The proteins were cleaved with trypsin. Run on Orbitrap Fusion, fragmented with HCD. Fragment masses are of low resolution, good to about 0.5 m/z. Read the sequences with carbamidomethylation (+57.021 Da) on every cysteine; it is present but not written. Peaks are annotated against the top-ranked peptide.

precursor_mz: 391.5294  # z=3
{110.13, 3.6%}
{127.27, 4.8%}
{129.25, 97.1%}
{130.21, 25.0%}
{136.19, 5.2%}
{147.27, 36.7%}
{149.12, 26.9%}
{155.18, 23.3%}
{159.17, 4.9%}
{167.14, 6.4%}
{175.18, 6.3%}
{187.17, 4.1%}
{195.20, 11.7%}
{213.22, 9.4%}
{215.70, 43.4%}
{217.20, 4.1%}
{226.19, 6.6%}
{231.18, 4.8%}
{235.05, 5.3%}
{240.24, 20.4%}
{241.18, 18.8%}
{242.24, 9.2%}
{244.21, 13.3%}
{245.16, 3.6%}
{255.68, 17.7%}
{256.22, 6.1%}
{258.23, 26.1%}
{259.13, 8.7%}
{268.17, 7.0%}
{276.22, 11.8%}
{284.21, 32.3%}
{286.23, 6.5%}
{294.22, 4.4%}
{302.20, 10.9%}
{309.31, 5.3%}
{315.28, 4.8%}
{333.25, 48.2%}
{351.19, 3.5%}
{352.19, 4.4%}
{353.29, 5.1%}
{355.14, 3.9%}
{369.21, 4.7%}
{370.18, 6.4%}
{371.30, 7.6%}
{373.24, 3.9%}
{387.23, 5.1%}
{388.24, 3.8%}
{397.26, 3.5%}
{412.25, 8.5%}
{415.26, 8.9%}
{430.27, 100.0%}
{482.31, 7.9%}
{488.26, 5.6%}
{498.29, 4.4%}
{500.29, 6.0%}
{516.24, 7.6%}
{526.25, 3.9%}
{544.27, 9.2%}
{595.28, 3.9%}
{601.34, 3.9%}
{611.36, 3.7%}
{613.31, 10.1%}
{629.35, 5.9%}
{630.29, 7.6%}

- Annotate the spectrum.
  - y1, 147.27
- y2, 276.22
- y3, 333.25
- y4, 430.27
- y4^2, 215.70
- y5, 544.27
- b3, 371.30
- b4, 500.29
- b5, 629.35
- y1-H2O, 129.25
- y2-H2O, 258.23
- b3-H2O, 353.29
- b4-H2O, 482.31
- b5-H2O, 611.36

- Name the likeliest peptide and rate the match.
  IKEEENPGEK (prob. 0.99)

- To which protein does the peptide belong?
  PS II complex 12 kDa extrinsic protein (AB1Y20_004426, A0AB34IW75), residues 107 to 116.

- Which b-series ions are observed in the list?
  b3, b4 and b5.

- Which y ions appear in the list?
  y1, y2, y3, y4 and y5.